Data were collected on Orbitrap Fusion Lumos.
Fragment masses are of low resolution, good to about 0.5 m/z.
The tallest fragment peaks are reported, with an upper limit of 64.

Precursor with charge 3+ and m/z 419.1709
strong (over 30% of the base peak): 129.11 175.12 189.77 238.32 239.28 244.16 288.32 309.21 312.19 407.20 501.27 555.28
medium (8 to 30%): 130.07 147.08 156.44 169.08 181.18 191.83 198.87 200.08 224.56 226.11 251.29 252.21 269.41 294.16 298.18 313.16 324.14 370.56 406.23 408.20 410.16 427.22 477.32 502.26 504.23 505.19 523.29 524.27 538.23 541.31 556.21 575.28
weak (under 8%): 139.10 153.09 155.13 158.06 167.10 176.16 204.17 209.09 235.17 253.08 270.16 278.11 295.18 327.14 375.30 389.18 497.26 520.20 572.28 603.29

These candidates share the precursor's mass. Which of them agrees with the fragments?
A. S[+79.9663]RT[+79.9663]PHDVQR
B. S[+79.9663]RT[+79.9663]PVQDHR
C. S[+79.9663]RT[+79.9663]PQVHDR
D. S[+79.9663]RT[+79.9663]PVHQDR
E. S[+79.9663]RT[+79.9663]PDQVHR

Answer: B (S[+79.9663]RT[+79.9663]PVQDHR). Matched b and y ions by option: 8 for A, 10 for B, 6 for C, 7 for D and 8 for E.

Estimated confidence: 99%
What each peak is:
* 158.06 = y1-17
* 175.12 = y1
* 204.17 = b3-98^2+
* 226.11 = b2-98
* 278.11 = y4^2+
* 294.16 = y2-18
* 312.19 = y2
* 324.14 = b2
* 407.20 = b3-98
* 408.20 = b3-98 iso1
* 410.16 = y3-17
* 427.22 = y3
* 504.23 = b4-98
* 505.19 = b3
* 541.31 = b8^2+
* 555.28 = y4
* 556.21 = y4 iso1
* 603.29 = b5-98